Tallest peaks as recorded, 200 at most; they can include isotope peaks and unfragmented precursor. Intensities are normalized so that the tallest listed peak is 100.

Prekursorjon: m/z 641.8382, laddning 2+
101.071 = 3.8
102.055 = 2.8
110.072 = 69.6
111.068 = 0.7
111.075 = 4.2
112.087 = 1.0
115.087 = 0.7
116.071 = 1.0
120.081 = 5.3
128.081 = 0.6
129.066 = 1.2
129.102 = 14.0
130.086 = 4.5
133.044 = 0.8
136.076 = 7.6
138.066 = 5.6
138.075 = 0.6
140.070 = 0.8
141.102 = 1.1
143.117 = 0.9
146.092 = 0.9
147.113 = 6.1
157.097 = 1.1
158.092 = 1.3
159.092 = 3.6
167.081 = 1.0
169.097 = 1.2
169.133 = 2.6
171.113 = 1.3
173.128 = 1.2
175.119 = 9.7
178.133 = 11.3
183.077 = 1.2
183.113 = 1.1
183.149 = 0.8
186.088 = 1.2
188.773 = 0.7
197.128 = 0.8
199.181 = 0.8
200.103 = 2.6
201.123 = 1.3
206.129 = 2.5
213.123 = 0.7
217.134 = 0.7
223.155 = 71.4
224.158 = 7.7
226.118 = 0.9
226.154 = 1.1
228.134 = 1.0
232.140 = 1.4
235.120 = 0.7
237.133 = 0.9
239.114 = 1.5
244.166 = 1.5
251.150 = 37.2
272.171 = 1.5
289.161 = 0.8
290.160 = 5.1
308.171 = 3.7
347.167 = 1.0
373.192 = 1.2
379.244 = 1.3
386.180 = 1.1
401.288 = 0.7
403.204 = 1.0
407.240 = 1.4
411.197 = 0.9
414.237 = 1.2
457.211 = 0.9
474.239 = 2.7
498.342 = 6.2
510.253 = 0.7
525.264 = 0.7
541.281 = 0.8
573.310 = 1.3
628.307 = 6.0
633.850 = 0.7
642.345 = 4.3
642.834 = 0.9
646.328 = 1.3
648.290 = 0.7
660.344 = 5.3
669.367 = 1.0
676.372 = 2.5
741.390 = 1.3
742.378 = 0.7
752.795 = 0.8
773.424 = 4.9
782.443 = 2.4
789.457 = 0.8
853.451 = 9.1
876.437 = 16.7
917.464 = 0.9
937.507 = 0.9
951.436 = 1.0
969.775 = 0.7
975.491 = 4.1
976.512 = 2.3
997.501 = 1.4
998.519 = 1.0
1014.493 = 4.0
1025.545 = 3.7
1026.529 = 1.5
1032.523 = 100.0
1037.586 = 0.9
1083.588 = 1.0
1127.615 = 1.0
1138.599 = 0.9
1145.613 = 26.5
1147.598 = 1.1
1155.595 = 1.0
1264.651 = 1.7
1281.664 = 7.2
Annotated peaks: 175.119 -> y1 +R, 289.161 -> y2 +N, 403.204 -> y3 +N, 474.239 -> y4 +A, 573.310 -> y5 +V, 660.344 -> y6 +S, 773.424 -> y7 +I, 876.437 -> y8 +C, 1032.523 -> y10 +GV, 1145.613 -> y11 +I, 251.150 -> b2 +HI, 308.171 -> b3 +G, 407.240 -> b4 +V, 510.253 -> b5 +C, 158.092 -> y1-17, 386.180 -> y3-17, 457.211 -> y4-17, 290.160 -> b3-18, 223.155 -> a2, 379.244 -> a4, 129.102 -> int GV-28, 143.117 -> int IG-28, 157.097 -> int GV, 171.113 -> int IG, 173.128 -> int IS-28, 183.113 -> int IS-18, 186.088 -> int AN, 201.123 -> int IS, 373.192 -> int IGVC, 110.072 -> imm H, 112.087 -> imm R-17, 111.075 -> imm H M+1, 224.158 -> a2 M+1
Best candidate: HIGVCISVANNR [75%] or HLGVCISVANNR [25%]
The I/L forms fit the peaks equally well.
Precursor neutral mass: 1281.662 Da

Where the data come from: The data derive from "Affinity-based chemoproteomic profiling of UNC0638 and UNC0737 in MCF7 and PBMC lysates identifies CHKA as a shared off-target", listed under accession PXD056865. Organism: Homo sapiens. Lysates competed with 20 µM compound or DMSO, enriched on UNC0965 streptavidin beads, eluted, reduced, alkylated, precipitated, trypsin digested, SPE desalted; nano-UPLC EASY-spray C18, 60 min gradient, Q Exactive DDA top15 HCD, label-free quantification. Peptides were produced with trypsin as the protease. Measurements were performed with Q Exactive as the instrument. Fragment peaks have been charge-reduced to 1+ wherever their charge could be determined.